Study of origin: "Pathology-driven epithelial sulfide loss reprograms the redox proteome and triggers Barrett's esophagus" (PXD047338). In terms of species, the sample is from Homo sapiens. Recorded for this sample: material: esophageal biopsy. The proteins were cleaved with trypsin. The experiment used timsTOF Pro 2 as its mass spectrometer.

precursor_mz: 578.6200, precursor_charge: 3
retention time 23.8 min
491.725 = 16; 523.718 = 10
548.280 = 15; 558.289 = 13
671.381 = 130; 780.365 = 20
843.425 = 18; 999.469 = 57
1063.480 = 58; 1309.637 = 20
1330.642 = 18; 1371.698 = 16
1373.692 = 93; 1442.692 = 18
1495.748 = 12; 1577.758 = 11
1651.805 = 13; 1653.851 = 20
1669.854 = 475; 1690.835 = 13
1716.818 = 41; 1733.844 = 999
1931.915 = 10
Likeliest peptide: RGM(+15.99)PYGGRGDPVNVSR 90%
Mods: oxidation on M3 | Molecular formula: C71H116N26O23S | Theoretical neutral mass: 1732.8427 Da | Cleavages seen: 5 of 15 | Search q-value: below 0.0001 | Species: Homo sapiens
Ions assigned: [(523.718, "b_10-NH3++"), (548.280, "y_11-H2O++"), (671.381, "y_6"), (780.365, "b_15++"), (843.425, "y_8"), (999.469, "b_10-CH4SO"), (1063.480, "b_10"), (1309.637, "b_13-CH4SO"), (1373.692, "y_13"), (1577.758, "y_15"), (1733.844, "parent")]